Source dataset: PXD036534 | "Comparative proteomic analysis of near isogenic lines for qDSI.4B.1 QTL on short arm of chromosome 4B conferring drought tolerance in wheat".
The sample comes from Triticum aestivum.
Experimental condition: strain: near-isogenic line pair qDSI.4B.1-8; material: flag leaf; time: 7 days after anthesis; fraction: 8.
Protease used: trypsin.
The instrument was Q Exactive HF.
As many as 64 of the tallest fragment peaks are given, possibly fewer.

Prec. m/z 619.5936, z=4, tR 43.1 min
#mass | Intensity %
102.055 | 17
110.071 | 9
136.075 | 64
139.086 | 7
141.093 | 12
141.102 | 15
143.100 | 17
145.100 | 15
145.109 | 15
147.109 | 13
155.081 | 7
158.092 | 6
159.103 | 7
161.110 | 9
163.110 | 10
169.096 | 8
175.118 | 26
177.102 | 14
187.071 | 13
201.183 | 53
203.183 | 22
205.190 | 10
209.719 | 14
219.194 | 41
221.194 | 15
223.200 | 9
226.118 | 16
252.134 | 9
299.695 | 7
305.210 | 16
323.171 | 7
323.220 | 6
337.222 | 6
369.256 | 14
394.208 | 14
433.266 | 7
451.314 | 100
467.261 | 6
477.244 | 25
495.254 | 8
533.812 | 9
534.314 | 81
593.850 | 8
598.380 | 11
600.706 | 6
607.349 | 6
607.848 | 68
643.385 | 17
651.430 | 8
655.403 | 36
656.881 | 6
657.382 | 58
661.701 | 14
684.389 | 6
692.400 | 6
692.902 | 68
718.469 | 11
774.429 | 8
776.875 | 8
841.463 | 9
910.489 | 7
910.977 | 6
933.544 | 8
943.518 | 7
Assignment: [iTRAQ8plex]-K[iTRAQ8plex]NTDFVAYSGEGFK[iTRAQ8plex], probability 99%
PTMs: an iTRAQ 8-plex tag on the N-terminus, an iTRAQ 8-plex tag on K1 and an iTRAQ 8-plex tag on K14; Elemental formula: C92[13C]21H175N26[15N]3O32; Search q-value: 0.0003; Observed mass: 2474.345 Da; Residues whose order the peaks leave open: N2-D4, G10-E11
Interpreted peaks:
y1: 451.314
b4^2: 534.314
b7^2: 692.902
b5^2: 607.848
immonium Y: 136.075
b6^2: 657.382
y3: 655.403
immonium E: 102.055
cleaved tag: 305.210
b1^2: 369.256
internal GE: 187.071
y2: 598.380
y5: 841.463
b8^2: 774.429
y2^2: 299.695
y6-18: 910.489
b7-17^2: 684.389
b11^2: 910.977